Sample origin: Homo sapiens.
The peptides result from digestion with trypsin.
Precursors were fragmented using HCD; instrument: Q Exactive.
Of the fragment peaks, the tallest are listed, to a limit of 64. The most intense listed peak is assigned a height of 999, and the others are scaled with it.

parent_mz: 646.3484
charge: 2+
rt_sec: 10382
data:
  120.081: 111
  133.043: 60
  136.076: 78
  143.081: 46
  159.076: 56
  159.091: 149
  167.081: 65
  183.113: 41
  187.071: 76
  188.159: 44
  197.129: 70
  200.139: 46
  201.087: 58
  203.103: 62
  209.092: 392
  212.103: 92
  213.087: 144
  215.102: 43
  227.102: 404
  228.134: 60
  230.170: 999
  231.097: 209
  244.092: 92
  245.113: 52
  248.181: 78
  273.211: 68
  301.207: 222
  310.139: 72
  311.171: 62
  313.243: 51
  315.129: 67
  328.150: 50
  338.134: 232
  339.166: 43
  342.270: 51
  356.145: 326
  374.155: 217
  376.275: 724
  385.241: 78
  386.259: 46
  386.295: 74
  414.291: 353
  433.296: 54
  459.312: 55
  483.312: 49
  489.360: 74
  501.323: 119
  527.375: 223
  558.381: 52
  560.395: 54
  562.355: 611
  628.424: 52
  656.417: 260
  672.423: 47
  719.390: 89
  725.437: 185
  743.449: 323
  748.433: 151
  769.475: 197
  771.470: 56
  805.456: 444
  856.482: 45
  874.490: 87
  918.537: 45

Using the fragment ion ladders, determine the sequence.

The precursor ion (m/z 646.3484, charge 2+) has a neutral mass of 1290.682 Da.

y series, read from the C-terminus, starting from water plus a proton (19.018):
y1 376.275: +357.257 = K(+229.16)
y2 562.355: +186.080 = W
y3 748.433: +186.078 = W
y4 805.456: +57.023 = G
y5 918.537: +113.081 = L/I
MH+ minus the last y ion: 373.15 = a gap, not read here

Stepping through the b ions from the N-terminus, beginning from a proton (1.007):
b2 245.113: +244.106 = a gap (could be F + P, or L/I + M, or M(+15.99) + P, in either order)
b3 374.155: +129.042 = E

That gives {244.106}ELGWWK[TMT6plex]; these steps do not settle the rest. L = Leu or Ile.

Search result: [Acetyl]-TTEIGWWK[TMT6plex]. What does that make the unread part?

Gap 244.106 -> [Acetyl]-TT (244.106)
Whole peptide: calculated 1290.681 Da, measured 1290.682.

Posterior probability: 99%
Explained peaks: 376.28 is y1, 562.36 is y2, 748.43 is y3, 805.46 is y4, 918.54 is y5, 245.11 is b2, 374.16 is b3, 227.10 is b2-H2O, 356.15 is b3-H2O, 159.09 is imm. W, 230.17 is tag ion